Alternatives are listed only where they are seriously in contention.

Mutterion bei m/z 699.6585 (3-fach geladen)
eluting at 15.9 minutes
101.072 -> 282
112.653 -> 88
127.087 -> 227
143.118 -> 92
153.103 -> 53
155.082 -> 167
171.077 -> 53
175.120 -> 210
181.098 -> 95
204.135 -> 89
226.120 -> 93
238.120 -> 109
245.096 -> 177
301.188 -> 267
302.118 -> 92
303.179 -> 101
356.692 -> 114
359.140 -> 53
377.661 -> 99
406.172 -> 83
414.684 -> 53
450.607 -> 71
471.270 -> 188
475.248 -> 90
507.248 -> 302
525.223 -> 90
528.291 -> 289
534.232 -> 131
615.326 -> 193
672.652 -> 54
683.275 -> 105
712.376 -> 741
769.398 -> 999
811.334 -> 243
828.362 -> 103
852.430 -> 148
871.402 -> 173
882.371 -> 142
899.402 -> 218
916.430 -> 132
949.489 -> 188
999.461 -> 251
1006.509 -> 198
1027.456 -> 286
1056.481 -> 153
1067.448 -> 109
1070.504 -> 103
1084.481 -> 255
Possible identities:
1. [Carbamidomethyl]-QGDRGEAGAQGPM[Oxidation]GPSGPAGAR [0.55]
2. [Carbamidomethyl]-QGDRGEAGAQGP[Oxidation]MGPSGPAGAR [0.10]
Measured neutral mass: 2095.954 Da
Peak labels under the best match: imm. Q (101.072); int GP-CO (127.087); int GP (155.082); y1 (175.120); int GPA (226.120); int PM[Oxidation] (245.096); int GPM[Oxidation] (302.118); y3 (303.179); y8++ (356.692); int GPM[Oxidation]G (359.140); b7-NH3++ (377.661); b8-NH3++ (406.172); b8++ (414.684); y5 (471.270); y11-CH4SO++ (475.248); y11++ (507.248); y6 (528.291); b11-NH3++ (534.232); y7 (615.326); b6-NH3 (683.275); y8 (712.376); y9 (769.398); b8-NH3 (811.334); b8 (828.362); y10-CH4SO (852.430); a9 (871.402); b9-NH3 (882.371); b9 (899.402); y10 (916.430); y11-CH4SO (949.489); a10 (999.461); y12-CH4SO (1006.509); b10 (1027.456); a11 (1056.481); b11-NH3 (1067.448); y12 (1070.504); b11 (1084.481)

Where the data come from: Taxon: Homo sapiens. Sample details: material: articular cartilage; extract: middle zone. Digestion enzyme: trypsin. Measured on Q Exactive.